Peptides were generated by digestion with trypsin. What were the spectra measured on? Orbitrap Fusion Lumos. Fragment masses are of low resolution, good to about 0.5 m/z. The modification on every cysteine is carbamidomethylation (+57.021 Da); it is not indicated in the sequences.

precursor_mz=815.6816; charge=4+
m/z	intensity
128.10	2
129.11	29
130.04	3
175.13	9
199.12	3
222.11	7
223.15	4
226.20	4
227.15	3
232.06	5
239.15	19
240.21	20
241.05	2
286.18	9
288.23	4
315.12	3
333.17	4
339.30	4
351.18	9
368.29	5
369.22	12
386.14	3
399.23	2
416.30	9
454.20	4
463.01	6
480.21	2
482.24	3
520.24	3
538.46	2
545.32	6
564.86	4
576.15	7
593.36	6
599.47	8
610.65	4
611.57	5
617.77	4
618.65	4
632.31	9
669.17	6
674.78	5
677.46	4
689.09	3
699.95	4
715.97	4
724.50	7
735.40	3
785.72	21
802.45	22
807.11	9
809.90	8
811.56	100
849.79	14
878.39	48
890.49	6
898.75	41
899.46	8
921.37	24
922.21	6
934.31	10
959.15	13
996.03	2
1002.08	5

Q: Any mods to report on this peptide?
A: No, there is none to report.

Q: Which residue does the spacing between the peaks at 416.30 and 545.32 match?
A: For a gap of 129.02, the match is glutamate (E), with residue mass 129.04.

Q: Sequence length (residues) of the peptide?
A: 29 residues long.

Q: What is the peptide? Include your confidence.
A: QKELESARPQLLAPETALRPNDGAEELQR
Confidence: confident

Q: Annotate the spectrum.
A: 129.11 -> b2++, 175.13 -> y1, 239.15 -> b2-H2O, 240.21 -> b2-NH3, 286.18 -> y2-NH3, 368.29 -> b3-H2O, 369.22 -> b3-NH3, 386.14 -> b3, 399.23 -> y3-NH3, 416.30 -> y3, 545.32 -> y4, 599.47 -> y16+++, 785.72 -> y14++, 802.45 -> y7, 811.56 -> prec-H2O++++, 878.39 -> y24+++, 898.75 -> y16++, 899.46 -> y8-H2O, 921.37 -> y25+++, 934.31 -> y17++, 959.15 -> y26+++

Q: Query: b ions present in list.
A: b2 and b3.

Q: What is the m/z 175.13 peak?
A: The ion at m/z 175.13 is y1, corresponding to the last residue (R), charge 1+.

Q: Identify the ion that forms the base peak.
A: The ion prec-H2O++++ accounts for m/z 811.56: the whole peptide after loss of water.

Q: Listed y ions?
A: y1, y3, y4, y7, y14, y16, y17, y24, y25 and y26.